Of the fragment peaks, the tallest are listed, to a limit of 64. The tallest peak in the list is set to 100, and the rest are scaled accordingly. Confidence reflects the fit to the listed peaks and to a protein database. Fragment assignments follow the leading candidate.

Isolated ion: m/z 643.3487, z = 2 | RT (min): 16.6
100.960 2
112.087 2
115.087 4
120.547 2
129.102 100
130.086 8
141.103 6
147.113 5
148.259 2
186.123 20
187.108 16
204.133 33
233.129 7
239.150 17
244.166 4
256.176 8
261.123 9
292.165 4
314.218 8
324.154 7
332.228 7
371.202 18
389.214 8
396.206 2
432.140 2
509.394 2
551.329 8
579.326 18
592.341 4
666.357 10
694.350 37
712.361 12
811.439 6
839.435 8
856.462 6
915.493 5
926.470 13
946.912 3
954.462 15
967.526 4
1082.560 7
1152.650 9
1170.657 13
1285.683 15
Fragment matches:
m/z 147.11: y1
m/z 204.13: y2
m/z 332.23: y3
m/z 592.34: y5
m/z 915.49: y8
m/z 1170.66: y10
m/z 371.20: b3
m/z 694.35: b6
m/z 396.21: b7++
m/z 954.46: b8
m/z 1082.56: b9
m/z 129.10: y1-H2O
m/z 130.09: y1-NH3
m/z 186.12: y2-H2O
m/z 314.22: y3-H2O
m/z 1152.65: y10-H2O
m/z 187.11: a2
m/z 666.36: a6
m/z 926.47: a8
m/z 1285.68: precursor
m/z 324.15: internal-PPE
m/z 389.21: internal-PYK
m/z 712.36: internal-PPEPYK
m/z 112.09: immonium R-NH3
What it could be:
  DVRPPEPYKGK - 99%
Modifications: none
Chemical formula: C58H92N16O17
Error: +0.2 ppm
Explained intensity: 75%
Cleavages seen: 7 of 10
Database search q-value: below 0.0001
Protein match: Large ribosomal subunit protein uL6 (rplF, A0A0B6ALR2)
Residues: 150-160

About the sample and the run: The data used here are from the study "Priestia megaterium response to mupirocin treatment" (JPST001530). The sample material stems from Priestia megaterium NBRC 15308 = ATCC 14581. Experimental condition: strain: NBRC 15308 (ATCC 14581). The protease used was trypsin. Which instrument? Q Exactive.